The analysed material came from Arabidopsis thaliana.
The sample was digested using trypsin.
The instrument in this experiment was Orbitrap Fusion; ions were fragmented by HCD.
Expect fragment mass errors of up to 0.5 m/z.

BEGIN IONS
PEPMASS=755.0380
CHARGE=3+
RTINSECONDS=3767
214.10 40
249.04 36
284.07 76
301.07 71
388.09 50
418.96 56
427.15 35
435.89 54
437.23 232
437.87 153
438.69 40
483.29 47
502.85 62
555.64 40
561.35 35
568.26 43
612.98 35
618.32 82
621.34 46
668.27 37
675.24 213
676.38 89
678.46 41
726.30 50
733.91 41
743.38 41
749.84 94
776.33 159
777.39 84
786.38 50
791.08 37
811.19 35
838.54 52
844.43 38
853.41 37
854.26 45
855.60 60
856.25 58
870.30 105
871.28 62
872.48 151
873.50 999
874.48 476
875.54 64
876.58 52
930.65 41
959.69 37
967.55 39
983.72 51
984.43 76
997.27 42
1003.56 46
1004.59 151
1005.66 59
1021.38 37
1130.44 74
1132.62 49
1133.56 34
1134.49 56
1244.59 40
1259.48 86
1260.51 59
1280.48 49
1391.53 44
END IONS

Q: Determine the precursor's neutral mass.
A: It comes to 2262.092 Da, via (m/z − 1.00728) × 3.

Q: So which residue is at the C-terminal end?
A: R (arginine).

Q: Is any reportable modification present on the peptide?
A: Negative.

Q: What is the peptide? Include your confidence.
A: WNSPKEQIFEMPTGGAAIMR
Certainty: 99%

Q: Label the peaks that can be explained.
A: 284.07 b2-NH3+, 301.07 b2+, 388.09 b3+, 437.23 y9++, 502.85 y10++, 561.35 y5+, 618.32 y6+, 675.24 y7+, 676.38 y7+ isotope, 776.33 y8+, 777.39 y8+ isotope, 853.41 b7-NH3+, 870.30 b7+, 871.28 b7+ isotope, 873.50 y9+, 874.48 y9+ isotope, 1004.59 y10+, 1005.66 y10+ isotope, 1130.44 b9+, 1259.48 b10+, 1260.51 b10+ isotope, 1280.48 y12+